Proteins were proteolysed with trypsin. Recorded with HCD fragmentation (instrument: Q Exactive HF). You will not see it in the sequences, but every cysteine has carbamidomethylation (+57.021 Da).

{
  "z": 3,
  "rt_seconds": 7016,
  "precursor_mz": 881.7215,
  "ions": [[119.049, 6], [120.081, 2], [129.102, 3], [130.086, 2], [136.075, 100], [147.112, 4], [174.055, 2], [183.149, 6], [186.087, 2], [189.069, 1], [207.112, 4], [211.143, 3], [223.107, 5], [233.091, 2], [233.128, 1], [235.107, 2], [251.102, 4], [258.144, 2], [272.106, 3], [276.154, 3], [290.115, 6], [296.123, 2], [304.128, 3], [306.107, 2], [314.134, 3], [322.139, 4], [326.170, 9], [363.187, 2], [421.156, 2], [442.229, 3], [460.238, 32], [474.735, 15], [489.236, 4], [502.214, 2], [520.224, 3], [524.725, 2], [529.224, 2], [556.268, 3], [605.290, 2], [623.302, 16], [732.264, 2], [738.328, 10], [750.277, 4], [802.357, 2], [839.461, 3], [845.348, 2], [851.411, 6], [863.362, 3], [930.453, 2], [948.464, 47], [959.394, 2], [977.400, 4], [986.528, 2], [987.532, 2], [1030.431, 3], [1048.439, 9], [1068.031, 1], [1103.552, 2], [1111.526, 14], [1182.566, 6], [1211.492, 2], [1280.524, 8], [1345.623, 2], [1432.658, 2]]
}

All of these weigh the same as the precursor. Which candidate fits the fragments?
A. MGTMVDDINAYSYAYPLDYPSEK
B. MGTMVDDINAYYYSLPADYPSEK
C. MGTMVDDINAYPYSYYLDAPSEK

Choose A, MGTMVDDINAYSYAYPLDYPSEK.

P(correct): 99%
Labelled peaks:
- y_1-H2O, 129.102
- y_1-NH3, 130.086
- immonium Y, 136.075
- y_1, 147.112
- internal-PL-CO, 183.149
- internal-NA, 186.087
- b_2, 189.069
- internal-AY-CO, 207.112
- internal-PL, 211.143
- internal-YS-CO, 223.107
- internal-YS-H2O, 233.091
- internal-AY, 235.107
- internal-YS, 251.102
- y_2-H2O, 258.144
- b_3-H2O, 272.106
- y_2, 276.154
- b_3, 290.115
- internal-PSE-H2O, 296.123
- internal-AYS-H2O, 304.128
- internal-PSE, 314.134
- internal-AYS, 322.139
- internal-PLD, 326.170
- y_3, 363.187
- b_4, 421.156
- y_4-H2O, 442.229
- y_4, 460.238
- y_8²⁺, 474.735
- internal-YPLD, 489.236
- b_5-H2O, 502.214
- b_5, 520.224
- y_9²⁺, 556.268
- y_5-H2O, 605.290
- y_5, 623.302
- b_7-H2O, 732.264
- y_6, 738.328
- b_7, 750.277
- b_8-H2O, 845.348
- y_7, 851.411
- b_8, 863.362
- y_8-H2O, 930.453
- y_8, 948.464
- b_9-H2O, 959.394
- b_9, 977.400
- b_10-H2O, 1030.431
- b_10, 1048.439
- y_9, 1111.526
- y_10, 1182.566
- b_11, 1211.492
- b_12-H2O, 1280.524
- y_11, 1345.623
- y_12, 1432.658